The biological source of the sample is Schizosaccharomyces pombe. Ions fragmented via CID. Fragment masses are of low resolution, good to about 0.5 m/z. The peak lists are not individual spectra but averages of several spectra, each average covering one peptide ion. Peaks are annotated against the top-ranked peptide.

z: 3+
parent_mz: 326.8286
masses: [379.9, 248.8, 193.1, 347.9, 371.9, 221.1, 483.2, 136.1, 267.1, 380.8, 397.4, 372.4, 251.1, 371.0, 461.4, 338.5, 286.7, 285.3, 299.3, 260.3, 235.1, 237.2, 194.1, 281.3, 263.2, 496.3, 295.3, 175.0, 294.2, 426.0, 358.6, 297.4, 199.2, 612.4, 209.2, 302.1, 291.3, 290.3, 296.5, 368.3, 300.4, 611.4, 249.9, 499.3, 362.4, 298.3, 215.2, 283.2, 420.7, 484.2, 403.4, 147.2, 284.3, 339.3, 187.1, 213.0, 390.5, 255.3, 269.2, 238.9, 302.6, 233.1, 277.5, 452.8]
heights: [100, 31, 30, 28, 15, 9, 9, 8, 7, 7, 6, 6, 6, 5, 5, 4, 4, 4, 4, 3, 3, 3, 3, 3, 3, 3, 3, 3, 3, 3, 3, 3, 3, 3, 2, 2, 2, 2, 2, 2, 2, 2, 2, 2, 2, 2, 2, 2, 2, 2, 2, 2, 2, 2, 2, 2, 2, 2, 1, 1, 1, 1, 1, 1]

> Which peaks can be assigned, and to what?
| m/z | ion |
|---|---|
| 136.1 | imm(Y) |
| 193.1 | a(2) |
| 221.1 | b(2) |
| 248.8 | y(4)²⁺ |
| 260.3 | y(2) |
| 368.3 | b(3) |
| 379.9 | y(6)²⁺ |
| 397.4 | y(3) |
| 461.4 | y(7)²⁺ |
| 483.2 | b(4) |
| 484.2 | b(4) 13C |
| 496.3 | y(4) |
| 611.4 | y(5) |

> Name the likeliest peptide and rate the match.
GYM(ox)DVHLK
P(correct): 99%

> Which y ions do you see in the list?
y2, y3, y4, y5, y6 and y7.

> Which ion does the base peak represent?
At m/z 379.9 the ion is y(6)²⁺, which denotes the last 6 residues (MDVHLK), charge 2+.

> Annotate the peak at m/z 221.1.
Identity of m/z 221.1: b(2) - the first 2 residues (GY), charge 1+.